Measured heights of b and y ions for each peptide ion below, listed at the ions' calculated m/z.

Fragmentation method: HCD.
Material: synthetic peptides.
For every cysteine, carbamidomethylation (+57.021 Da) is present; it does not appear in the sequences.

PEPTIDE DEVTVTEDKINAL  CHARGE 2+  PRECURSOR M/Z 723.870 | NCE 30
mz[132.102]=11 (y1)
mz[203.139]=10 (y2)
mz[245.077]=100 (b2)
mz[317.182]=3 (y3)
mz[344.145]=29 (b3)
mz[445.193]=26 (b4)
mz[544.261]=4 (b5)
mz[552.301]=2 (y10^2)
mz[558.361]=5 (y5)
mz[645.309]=4 (b6)
mz[658.322]=4 (b12^2)
mz[666.356]=1 (y12^2)
mz[673.388]=11 (y6)
mz[802.430]=10 (y7)
mz[903.478]=37 (y8)
mz[1002.547]=12 (y9)
mz[1017.474]=1 (b9)
mz[1103.594]=18 (y10)
mz[1130.558]=8 (b10)
mz[1244.600]=3 (b11)
mz[1315.638]=2 (b12)

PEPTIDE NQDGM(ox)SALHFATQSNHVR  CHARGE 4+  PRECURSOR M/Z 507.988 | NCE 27
mz[175.119]=13 (y1)
mz[206.127]=4 (y3^2)
mz[243.109]=30 (b2)
mz[306.664]=3 (y5^2)
mz[399.535]=23 (y10^3)
mz[421.217]=14 (y7^2)
mz[437.230]=6 (y11^3)
mz[460.909]=18 (y12^3)
mz[489.920]=47 (y13^3)
mz[530.270]=26 (y9^2)
mz[538.932]=17 (y14^3)
mz[557.939]=86 (y15^3)
mz[596.281]=100 (y16^3)
mz[598.800]=26 (y10^2)
mz[612.321]=23 (y5)
mz[655.342]=19 (y11^2)
mz[690.860]=14 (y12^2)
mz[734.376]=44 (y13^2)

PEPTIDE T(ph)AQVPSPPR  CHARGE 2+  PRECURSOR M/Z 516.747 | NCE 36
mz[175.119]=7 (y1)
mz[272.172]=6 (y2)
mz[277.158]=6 (y5^2)
mz[369.224]=9 (y3)
mz[381.117]=4 (b3)
mz[456.257]=4 (y4)
mz[553.309]=100 (y5)
mz[652.378]=47 (y6)
mz[780.436]=4 (y7)
mz[851.473]=5 (y8)

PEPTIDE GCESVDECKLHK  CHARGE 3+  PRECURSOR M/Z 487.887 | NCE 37
mz[147.113]=57 (y1)
mz[218.059]=90 (b2)
mz[284.172]=85 (y2)
mz[343.194]=12 (y5^2)
mz[347.102]=5 (b3)
mz[397.256]=46 (y3)
mz[407.716]=13 (y6^2)
mz[434.134]=2 (b4)
mz[465.229]=53 (y7^2)
mz[514.763]=24 (y8^2)
mz[525.351]=26 (y4)
mz[533.202]=13 (b5)
mz[558.279]=42 (y9^2)
mz[622.801]=13 (y10^2)
mz[685.381]=46 (y5)
mz[814.424]=37 (y6)
mz[929.451]=100 (y7)
mz[1028.519]=15 (y8)
mz[1115.551]=3 (y9)

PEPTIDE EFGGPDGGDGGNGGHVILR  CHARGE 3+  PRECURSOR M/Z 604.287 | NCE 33
mz[175.119]=40 (y1)
mz[277.118]=13 (b2)
mz[288.203]=36 (y2)
mz[319.211]=8 (y5^2)
mz[334.140]=3 (b3)
mz[347.722]=2 (y6^2)
mz[376.232]=13 (y7^2)
mz[391.161]=1 (b4)
mz[401.287]=50 (y3)
mz[433.254]=11 (y8^2)
mz[461.764]=11 (y9^2)
mz[490.275]=47 (y10^2)
mz[500.355]=38 (y4)
mz[547.789]=23 (y11^2)
mz[576.299]=26 (y12^2)
mz[604.810]=100 (y13^2)
mz[637.414]=20 (y5)
mz[662.324]=56 (y14^2)
mz[694.436]=21 (y6)
mz[710.850]=61 (y15^2)
mz[739.361]=22 (y16^2)
mz[751.457]=50 (y7)
mz[767.871]=21 (y17^2)
mz[865.500]=18 (y8)
mz[922.522]=16 (y9)
mz[979.543]=41 (y10)
mz[1094.570]=16 (y11)
mz[1151.592]=9 (y12)
mz[1208.613]=17 (y13)
mz[1323.640]=11 (y14)

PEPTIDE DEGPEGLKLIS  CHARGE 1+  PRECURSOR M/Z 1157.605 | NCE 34
mz[219.134]=2 (y2)
mz[245.077]=4 (b2)
mz[302.098]=8 (b3)
mz[332.218]=1 (y3)
mz[399.151]=12 (b4)
mz[460.313]=44 (y4)
mz[528.194]=7 (b5)
mz[573.397]=5 (y5)
mz[585.215]=30 (b6)
mz[630.419]=9 (y6)
mz[698.299]=51 (b7)
mz[826.394]=17 (b8)
mz[856.514]=6 (y8)
mz[913.535]=11 (y9)
mz[939.478]=100 (b9)
mz[1042.578]=7 (y10)
mz[1052.562]=45 (b10)

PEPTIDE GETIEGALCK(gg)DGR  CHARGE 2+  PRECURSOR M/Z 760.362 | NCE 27
mz[175.119]=2 (y1)
mz[187.071]=11 (b2)
mz[232.140]=17 (y2)
mz[288.119]=39 (b3)
mz[347.167]=9 (y3)
mz[401.203]=9 (b4)
mz[431.714]=1 (y6^2)
mz[495.743]=3 (y8^2)
mz[530.246]=6 (b5)
mz[560.264]=11 (y9^2)
mz[589.305]=19 (y4)
mz[616.806]=14 (y10^2)
mz[658.304]=9 (b7)
mz[667.330]=15 (y11^2)
mz[731.851]=4 (y12^2)
mz[749.336]=43 (y5)
mz[771.388]=4 (b8)
mz[862.420]=40 (y6)
mz[931.419]=1 (b9)
mz[933.457]=21 (y7)
mz[990.479]=100 (y8)
mz[1119.521]=84 (y9)
mz[1232.605]=10 (y10)
mz[1288.584]=4 (b11)
mz[1333.653]=3 (y11)

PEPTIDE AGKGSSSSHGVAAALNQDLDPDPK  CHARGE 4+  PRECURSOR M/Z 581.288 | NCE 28
mz[147.113]=2 (y1)
mz[244.166]=36 (y2)
mz[359.193]=1 (y3)
mz[427.890]=2 (b15^3)
mz[428.699]=3 (b10^2)
mz[456.245]=29 (y4)
mz[464.225]=2 (y8^2)
mz[465.904]=1 (b16^3)
mz[478.233]=5 (b11^2)
mz[513.752]=12 (b12^2)
mz[521.246]=2 (y9^2)
mz[546.933]=1 (b18^3)
mz[549.270]=35 (b13^2)
mz[571.272]=12 (y5)
mz[584.789]=100 (b14^2)
mz[641.331]=29 (b15^2)
mz[684.356]=15 (y6)
mz[698.352]=12 (b16^2)
mz[762.382]=2 (b17^2)
mz[799.383]=17 (y7)
mz[819.895]=6 (b18^2)
mz[927.442]=5 (y8)
mz[955.459]=2 (b11)
mz[1041.485]=2 (y9)
mz[1168.571]=2 (b14)

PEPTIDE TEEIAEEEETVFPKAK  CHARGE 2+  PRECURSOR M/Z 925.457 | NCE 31
mz[147.113]=3 (y1)
mz[218.150]=6 (y2)
mz[231.098]=53 (b2)
mz[360.140]=100 (b3)
mz[443.298]=81 (y4)
mz[473.224]=16 (b4)
mz[544.261]=4 (b5)
mz[590.366]=41 (y5)
mz[673.304]=5 (b6)
mz[689.434]=4 (y6)
mz[790.482]=15 (y7)
mz[810.412]=4 (y14^2)
mz[919.525]=16 (y8)
mz[1048.567]=22 (y9)
mz[1177.610]=28 (y10)
mz[1306.652]=30 (y11)
mz[1377.690]=45 (y12)
mz[1490.774]=5 (y13)

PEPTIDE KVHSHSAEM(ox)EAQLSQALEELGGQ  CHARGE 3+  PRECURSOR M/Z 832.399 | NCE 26
mz[147.076]=100 (y1)
mz[204.098]=53 (y2)
mz[261.119]=52 (y3)
mz[365.230]=2 (b3)
mz[374.203]=29 (y4)
mz[438.720]=3 (b8^2)
mz[503.246]=8 (y5)
mz[512.237]=6 (b9^2)
mz[576.759]=9 (b10^2)
mz[589.320]=2 (b5)
mz[612.277]=20 (b11^2)
mz[632.289]=9 (y6)
mz[676.307]=32 (b12^2)
mz[732.849]=31 (b13^2)
mz[745.373]=5 (y7)
mz[747.390]=3 (b7)
mz[776.365]=13 (b14^2)
mz[816.410]=4 (y8)
mz[840.394]=24 (b15^2)
mz[875.912]=66 (b16^2)
mz[932.455]=37 (b17^2)
mz[944.468]=3 (y9)
mz[996.976]=38 (b18^2)
mz[1031.500]=5 (y10)
mz[1061.497]=73 (b19^2)
mz[1118.039]=46 (b20^2)
mz[1146.550]=30 (b21^2)
mz[1175.061]=28 (b22^2)
mz[1223.547]=4 (b11)

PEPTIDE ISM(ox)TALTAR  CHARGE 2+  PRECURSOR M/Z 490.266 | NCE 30
mz[201.123]=25 (b2)
mz[347.204]=23 (y3)
mz[348.159]=6 (b3)
mz[390.208]=27 (y7^2)
mz[433.724]=28 (y8^2)
mz[460.288]=18 (y4)
mz[520.244]=2 (b5)
mz[531.325]=22 (y5)
mz[632.373]=100 (y6)
mz[779.408]=37 (y7)
mz[866.440]=59 (y8)

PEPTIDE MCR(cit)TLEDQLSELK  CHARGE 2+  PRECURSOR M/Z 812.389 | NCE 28
mz[147.113]=8 (y1)
mz[260.197]=16 (y2)
mz[292.078]=70 (b2)
mz[389.239]=7 (y3)
mz[449.164]=15 (b3)
mz[476.271]=25 (y4)
mz[537.787]=2 (y9^2)
mz[550.211]=8 (b4)
mz[588.311]=2 (y10^2)
mz[589.356]=12 (y5)
mz[618.273]=3 (b10^2)
mz[663.295]=2 (b5)
mz[666.854]=2 (y11^2)
mz[717.414]=16 (y6)
mz[746.869]=10 (y12^2)
mz[792.338]=1 (b6)
mz[832.441]=35 (y7)
mz[907.365]=2 (b7)
mz[961.484]=62 (y8)
mz[1035.423]=1 (b8)
mz[1074.568]=52 (y9)
mz[1148.507]=2 (b9)
mz[1175.615]=100 (y10)
mz[1332.701]=11 (y11)

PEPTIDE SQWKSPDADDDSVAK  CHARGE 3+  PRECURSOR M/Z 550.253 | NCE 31
mz[147.113]=36 (y1)
mz[159.113]=3 (y3^2)
mz[216.098]=100 (b2)
mz[218.150]=28 (y2)
mz[309.156]=2 (b5^2)
mz[317.218]=6 (y3)
mz[404.250]=27 (y4)
mz[415.196]=5 (b7^2)
mz[516.728]=21 (y10^2)
mz[519.277]=31 (y5)
mz[530.272]=6 (b4)
mz[560.244]=14 (y11^2)
mz[617.304]=17 (b5)
mz[623.255]=2 (b11^2)
mz[624.291]=39 (y12^2)
mz[634.304]=47 (y6)
mz[717.331]=58 (y13^2)
mz[749.331]=55 (y7)
mz[820.368]=42 (y8)
mz[829.384]=9 (b7)
mz[935.395]=22 (y9)
mz[1015.448]=3 (b9)
mz[1032.448]=68 (y10)
mz[1119.480]=83 (y11)
mz[1247.575]=2 (y12)